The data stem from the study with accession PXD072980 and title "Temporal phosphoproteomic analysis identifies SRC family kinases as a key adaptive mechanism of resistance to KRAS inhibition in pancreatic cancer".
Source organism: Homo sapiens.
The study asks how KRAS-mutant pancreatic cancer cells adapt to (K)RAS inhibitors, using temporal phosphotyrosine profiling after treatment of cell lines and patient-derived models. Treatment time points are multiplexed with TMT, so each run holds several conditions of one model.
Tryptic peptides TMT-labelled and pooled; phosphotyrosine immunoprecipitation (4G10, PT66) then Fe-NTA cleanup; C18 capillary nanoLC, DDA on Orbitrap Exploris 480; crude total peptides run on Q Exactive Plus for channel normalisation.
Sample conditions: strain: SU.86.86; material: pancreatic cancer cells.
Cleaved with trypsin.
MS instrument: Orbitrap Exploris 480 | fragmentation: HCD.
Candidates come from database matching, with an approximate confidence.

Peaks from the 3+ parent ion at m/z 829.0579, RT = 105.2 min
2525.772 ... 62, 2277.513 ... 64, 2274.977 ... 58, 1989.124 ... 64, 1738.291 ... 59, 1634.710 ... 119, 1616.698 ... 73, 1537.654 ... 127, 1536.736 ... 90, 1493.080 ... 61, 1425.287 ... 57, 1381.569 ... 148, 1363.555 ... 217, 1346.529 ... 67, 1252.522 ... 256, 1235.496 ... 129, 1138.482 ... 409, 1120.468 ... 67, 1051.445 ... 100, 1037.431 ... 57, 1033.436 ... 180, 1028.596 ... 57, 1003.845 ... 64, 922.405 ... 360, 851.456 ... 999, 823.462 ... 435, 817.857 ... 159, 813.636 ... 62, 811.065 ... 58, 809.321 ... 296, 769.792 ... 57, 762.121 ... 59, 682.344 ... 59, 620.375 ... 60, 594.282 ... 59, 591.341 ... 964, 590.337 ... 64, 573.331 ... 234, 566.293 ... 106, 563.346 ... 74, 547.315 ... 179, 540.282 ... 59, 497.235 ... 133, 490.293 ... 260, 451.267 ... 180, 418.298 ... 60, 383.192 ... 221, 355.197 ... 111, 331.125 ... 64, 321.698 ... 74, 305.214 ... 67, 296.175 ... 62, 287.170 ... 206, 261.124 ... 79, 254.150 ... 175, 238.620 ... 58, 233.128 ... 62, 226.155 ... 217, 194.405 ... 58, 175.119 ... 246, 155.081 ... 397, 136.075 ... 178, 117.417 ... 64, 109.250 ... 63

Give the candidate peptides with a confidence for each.
  [TMTpro]-GQTPYPGVENSEIY[Phospho]DYLR | 0.99

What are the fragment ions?
y1 (175.119), y3 (451.267), y4 (566.293), y5 (809.321), y6 (922.405), y7 (1051.445), y8 (1138.482), y9 (1252.522), y10 (1381.569), y12 (1537.654), y13 (1634.710), y13(2+) (817.857), b2 (490.293), b3 (591.341), b5 (851.456), y7-H2O (1033.436), y8-H2O (1120.468), y9-NH3 (1235.496), y10-H2O (1363.555), y13-H2O (1616.698), b3-H2O (573.331), a3 (563.346), a5 (823.462), PG internal (155.081), PY-CO internal (233.128), PGV internal (254.150), PY internal (261.124), ENS internal (331.125), PGVE internal (383.192), PGVEN internal (497.235), imm(Y) (136.075), whole tag (305.214)

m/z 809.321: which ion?
The identity of the m/z 809.321 peak is y5: the last 5 residues (YDYLR), charge 1+.